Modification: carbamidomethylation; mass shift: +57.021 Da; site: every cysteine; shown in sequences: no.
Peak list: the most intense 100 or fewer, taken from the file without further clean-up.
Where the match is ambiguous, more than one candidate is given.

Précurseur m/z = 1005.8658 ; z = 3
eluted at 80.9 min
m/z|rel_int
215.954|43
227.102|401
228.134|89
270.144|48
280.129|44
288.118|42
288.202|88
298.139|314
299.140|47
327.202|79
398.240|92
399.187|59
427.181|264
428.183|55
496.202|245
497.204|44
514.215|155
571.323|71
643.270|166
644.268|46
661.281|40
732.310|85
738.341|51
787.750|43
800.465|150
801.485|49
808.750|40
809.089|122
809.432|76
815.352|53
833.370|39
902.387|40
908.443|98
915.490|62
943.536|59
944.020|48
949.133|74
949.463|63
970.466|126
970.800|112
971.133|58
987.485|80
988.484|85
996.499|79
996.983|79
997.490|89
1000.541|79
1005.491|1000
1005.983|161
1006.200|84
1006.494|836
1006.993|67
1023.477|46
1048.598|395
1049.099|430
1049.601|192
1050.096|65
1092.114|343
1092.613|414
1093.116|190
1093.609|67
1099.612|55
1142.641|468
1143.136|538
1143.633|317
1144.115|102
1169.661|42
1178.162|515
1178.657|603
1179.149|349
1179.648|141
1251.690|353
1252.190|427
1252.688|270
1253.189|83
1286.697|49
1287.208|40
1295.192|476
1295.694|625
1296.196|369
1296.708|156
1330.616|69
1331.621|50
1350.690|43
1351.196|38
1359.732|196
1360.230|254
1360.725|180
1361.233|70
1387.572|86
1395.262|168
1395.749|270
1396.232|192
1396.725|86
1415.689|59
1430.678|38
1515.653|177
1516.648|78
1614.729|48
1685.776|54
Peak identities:
- b2, 227.102
- a3, 270.144
- b3-H2O, 280.129
- internal-AES, 288.118
- y2, 288.202
- b3, 298.139
- b3 iso1, 299.140
- a4, 399.187
- b4, 427.181
- b4 iso1, 428.183
- b5-H2O, 496.202
- b5-H2O iso1, 497.204
- b5, 514.215
- y5, 571.323
- b6-H2O, 643.270
- b6-H2O iso1, 644.268
- b6, 661.281
- b7, 732.310
- y7, 800.465
- b8-H2O, 815.352
- b8, 833.370
- b9-H2O, 902.387
- y8, 915.490
- y17++, 943.536
- y19++, 1048.598
- y19++ iso1, 1049.099
- y19++ iso2, 1049.601
- y19++ iso3, 1050.096
- y20++, 1092.114
- y20++ iso1, 1092.613
- y20++ iso2, 1093.116
- y20++ iso3, 1093.609
- y10, 1099.612
- y21++, 1142.641
- y21++ iso1, 1143.136
- y21++ iso2, 1143.633
- y22-NH3++, 1169.661
- y22++, 1178.162
- y22++ iso1, 1178.657
- y22++ iso2, 1179.149
- y22++ iso3, 1179.648
- y23++, 1251.690
- y23++ iso1, 1252.190
- y23++ iso2, 1252.688
- y23++ iso3, 1253.189
- y24++, 1295.192
- y24++ iso1, 1295.694
- y24++ iso2, 1296.196
- y24++ iso3, 1296.708
- y25++, 1359.732
- y25++ iso1, 1360.230
- y25++ iso2, 1360.725
- y25++ iso3, 1361.233
- y26++, 1395.262
What it could be:
1. [+26.0157]-EAAESFATSPLSYRPVAIALDTKGPEIR 0.90
PTMs: an acetaldehyde adduct on the N-terminus
Error: +1.4 ppm
Intensity explained: 68%
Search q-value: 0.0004
From protein: Pyruvate kinase PKLR (Pklr, P53657)
Taxon: Mus musculus
Observed mass: 3014.576 Da
Residues the ladder does not order: E1-A2, P10-L11, S12-I18, A19-L20, T22-K23, G24-E26, I27-R28

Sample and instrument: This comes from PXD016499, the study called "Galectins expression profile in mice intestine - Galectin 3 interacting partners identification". The sample originates from Mus musculus. enzyme=trypsin. Tandem mass spectra were obtained by HCD.